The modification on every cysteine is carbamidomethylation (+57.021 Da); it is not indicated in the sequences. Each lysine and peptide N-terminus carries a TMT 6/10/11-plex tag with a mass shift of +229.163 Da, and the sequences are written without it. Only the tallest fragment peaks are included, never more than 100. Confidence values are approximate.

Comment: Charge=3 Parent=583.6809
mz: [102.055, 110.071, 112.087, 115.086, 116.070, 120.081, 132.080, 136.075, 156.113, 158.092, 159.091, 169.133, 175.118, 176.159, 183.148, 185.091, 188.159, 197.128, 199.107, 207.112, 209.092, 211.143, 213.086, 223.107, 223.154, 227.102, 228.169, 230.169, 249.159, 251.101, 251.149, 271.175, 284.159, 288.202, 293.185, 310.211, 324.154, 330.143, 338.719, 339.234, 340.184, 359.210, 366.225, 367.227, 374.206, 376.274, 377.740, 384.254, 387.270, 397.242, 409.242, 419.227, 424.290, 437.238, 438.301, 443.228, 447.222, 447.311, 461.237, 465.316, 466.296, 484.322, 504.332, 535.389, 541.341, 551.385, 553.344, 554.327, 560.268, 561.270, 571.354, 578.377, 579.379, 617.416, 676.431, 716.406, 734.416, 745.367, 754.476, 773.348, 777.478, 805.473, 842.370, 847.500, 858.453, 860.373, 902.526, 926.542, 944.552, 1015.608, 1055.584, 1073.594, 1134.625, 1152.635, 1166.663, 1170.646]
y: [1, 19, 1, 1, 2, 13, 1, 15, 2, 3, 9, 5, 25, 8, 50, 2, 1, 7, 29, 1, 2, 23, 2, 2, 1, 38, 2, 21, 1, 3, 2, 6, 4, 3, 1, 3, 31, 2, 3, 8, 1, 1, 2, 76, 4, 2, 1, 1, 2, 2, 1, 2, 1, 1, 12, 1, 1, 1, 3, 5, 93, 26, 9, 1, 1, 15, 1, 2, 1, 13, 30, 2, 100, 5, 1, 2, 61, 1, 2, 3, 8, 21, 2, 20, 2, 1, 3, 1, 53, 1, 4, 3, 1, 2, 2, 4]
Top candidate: HVLPEPLYSPVLR, almost certain
Modifications: only the fixed ones; Calculated mass: 1748.0188 Da; Intensity explained: 88%; Bond coverage: 12 of 12; Source protein: FAS1 domain-containing protein (NEMVEDRAFT_v1g238669, A7RJ38); Organism: Nematostella vectensis; Precursor neutral mass: 1748.021 Da; Order not fixed by the main ion series: none
Labelled peaks: 175.118 (y1), 288.202 (y2), 387.270 (y3), 484.322 (y4), 571.354 (y5), 734.416 (y6), 847.500 (y7), 944.552 (y8), 1073.594 (y9), 1170.646 (y10), 367.227 (b1), 466.296 (b2), 579.379 (b3), 676.431 (b4), 338.719 (b4 2+), 805.473 (b5), 902.526 (b6), 1015.608 (b7), 158.092 (y1-NH3), 271.175 (y2-NH3), 553.344 (y5-H2O), 554.327 (y5-NH3), 716.406 (y6-H2O), 926.542 (y8-H2O), 1055.584 (y9-H2O), 1152.635 (y10-H2O), 339.234 (a1), 438.301 (a2), 551.385 (a3), 777.478 (a5), 169.133 (internal PV-CO), 183.148 (internal LP-CO), 185.091 (internal SP), 197.128 (internal PV), 199.107 (internal PE-CO), 209.092 (internal PE-H2O), 211.143 (internal LP), 223.107 (internal YS-CO), 227.102 (internal PE), 251.101 (internal YS), 284.159 (internal SPV), 310.211 (internal VLP), 324.154 (internal PEP), 340.184 (internal LPE), 374.206 (internal PLY), 397.242 (internal SPVL), 437.238 (internal LPEP), 447.222 (internal YSPV), 461.237 (internal PLYS), 102.055 (imm. E), 110.071 (imm. H), 112.087 (imm. R-NH3), 136.075 (imm. Y), 230.169 (intact tag)

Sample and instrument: Biological source: Nematostella vectensis. Sample conditions: material: decellularized mesoglea (extracellular matrix). Proteolysis: trypsin. Which instrument? Q Exactive.